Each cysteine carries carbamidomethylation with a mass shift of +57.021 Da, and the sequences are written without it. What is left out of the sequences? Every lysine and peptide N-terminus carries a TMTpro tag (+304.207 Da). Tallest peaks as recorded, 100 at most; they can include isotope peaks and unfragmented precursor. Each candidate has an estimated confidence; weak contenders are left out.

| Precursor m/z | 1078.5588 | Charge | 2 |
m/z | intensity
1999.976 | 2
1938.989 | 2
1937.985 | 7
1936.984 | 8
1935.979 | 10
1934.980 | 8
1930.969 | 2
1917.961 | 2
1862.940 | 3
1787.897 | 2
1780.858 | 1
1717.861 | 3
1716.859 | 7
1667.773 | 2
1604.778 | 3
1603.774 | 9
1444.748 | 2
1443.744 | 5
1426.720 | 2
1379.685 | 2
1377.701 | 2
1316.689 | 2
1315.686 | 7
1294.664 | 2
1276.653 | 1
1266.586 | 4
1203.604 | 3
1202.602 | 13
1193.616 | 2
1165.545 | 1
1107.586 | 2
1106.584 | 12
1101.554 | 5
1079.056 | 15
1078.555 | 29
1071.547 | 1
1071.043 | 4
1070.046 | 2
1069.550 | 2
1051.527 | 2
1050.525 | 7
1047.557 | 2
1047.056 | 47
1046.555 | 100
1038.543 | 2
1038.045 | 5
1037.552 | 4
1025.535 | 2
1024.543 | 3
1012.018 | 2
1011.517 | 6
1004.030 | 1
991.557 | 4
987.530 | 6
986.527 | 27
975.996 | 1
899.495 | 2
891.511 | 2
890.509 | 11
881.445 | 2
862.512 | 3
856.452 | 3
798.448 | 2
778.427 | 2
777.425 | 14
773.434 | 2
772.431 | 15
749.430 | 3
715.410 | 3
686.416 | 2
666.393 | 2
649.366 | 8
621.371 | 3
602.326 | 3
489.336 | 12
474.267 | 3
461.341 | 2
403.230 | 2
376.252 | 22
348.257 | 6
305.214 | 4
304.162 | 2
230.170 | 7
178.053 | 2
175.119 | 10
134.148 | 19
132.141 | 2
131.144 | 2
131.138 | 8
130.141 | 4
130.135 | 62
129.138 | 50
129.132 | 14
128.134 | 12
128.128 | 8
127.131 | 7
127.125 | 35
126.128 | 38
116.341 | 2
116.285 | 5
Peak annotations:
mz,ion
126.128,reporter ion
127.125,reporter ion
127.131,reporter ion
128.128,reporter ion
128.134,reporter ion
129.132,reporter ion
129.138,reporter ion
130.135,reporter ion
130.141,reporter ion
131.138,reporter ion
131.144,reporter ion
132.141,reporter ion
134.148,reporter ion
175.119,y(1)
304.162,y(2)
305.214,whole tag
348.257,a(1)
376.252,b(1)
403.230,y(3)
461.341,a(2)
474.267,y(4)
489.336,b(2)
602.326,y(5)
621.371,a(3)
649.366,b(3)
715.410,y(6)
749.430,a(4)
777.425,b(4)
778.427,b(4) iso1
798.448,y(7)-CH4SO
862.512,a(5)
890.509,b(5)
891.511,b(5) iso1
899.495,y(8)-CH4SO
986.527,y(9)-CH4SO
987.530,y(9)-CH4SO iso1
991.557,b(6)
1046.555,prec-CH4SO++
1047.056,prec-CH4SO++ iso1
1047.557,prec-CH4SO++ iso2
1050.525,y(9)
1051.527,y(9) iso1
1069.550,prec-H2O++
1070.046,prec-H2O++ iso1
1078.555,prec++
1079.056,prec++ iso1
1101.554,y(10)-CH4SO
1106.584,b(7)
1107.586,b(7) iso1
1165.545,y(10)
1193.616,b(8)
1202.602,y(11)-CH4SO
1203.604,y(11)-CH4SO iso1
1276.653,b(9)-H2O
1294.664,b(9)
1315.686,y(12)-CH4SO
1316.689,y(12)-CH4SO iso1
1377.701,b(10)-CH4SO
1379.685,y(12)
1443.744,y(13)-CH4SO
1444.748,y(13)-CH4SO iso1
1603.774,y(14)-CH4SO
1604.778,y(14)-CH4SO iso1
1667.773,y(14)
1716.859,y(15)-CH4SO
1717.861,y(15)-CH4SO iso1
1780.858,y(15)
Putative peptide: ALCQITDSTM(+15.99)LQAVER - 0.99
Calculated monoisotopic mass: 2155.0938 Da
Precursor mass error: +4.3 ppm
Intensity explained: 85%
Observed mass: 2155.103 Da

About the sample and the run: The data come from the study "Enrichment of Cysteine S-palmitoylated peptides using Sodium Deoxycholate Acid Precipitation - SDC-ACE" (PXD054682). Species listed for the study: Acyrthosiphon pisum and Mus musculus. Sample conditions: material: tissue membrane protein fraction (pooled TMT mix of six tissues); tmt channels: kidney, heart, brain, liver, brown adipose tissue, white adipose tissue (2 replicates each), tissue mixture; extract: SDC-ACE enriched de-palmitoylated peptides; method: TMTpro labelling, high pH RP fractionation, Orbitrap Exploris 480, HCD; fraction: high pH fraction 05. The peptides come from proteins digested with trypsin. Fragmentation mode: HCD.